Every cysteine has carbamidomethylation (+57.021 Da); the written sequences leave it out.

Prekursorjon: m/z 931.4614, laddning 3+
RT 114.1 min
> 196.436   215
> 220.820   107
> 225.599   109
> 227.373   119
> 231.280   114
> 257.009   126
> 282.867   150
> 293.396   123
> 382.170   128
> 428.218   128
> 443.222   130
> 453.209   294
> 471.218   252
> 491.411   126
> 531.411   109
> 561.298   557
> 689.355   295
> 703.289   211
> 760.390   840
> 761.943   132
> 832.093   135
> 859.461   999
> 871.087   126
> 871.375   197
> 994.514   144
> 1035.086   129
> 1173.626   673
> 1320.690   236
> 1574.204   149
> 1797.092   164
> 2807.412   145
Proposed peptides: {"AASTSAPAPASTSSGDLFSNIVAQGETVR": "60%"}
Annotated peaks: 471.218: b6-H2O; 561.298: y5; 689.355: y6; 760.390: y7; 859.461: y8; 1173.626: y11; 1320.690: y12

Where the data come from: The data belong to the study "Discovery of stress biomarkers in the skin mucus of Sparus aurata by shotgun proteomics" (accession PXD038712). Biological source: Sparus aurata. Sample details: material: skin mucus; treatment: hypoxia. Digested with trypsin. The instrument used was Q Exactive.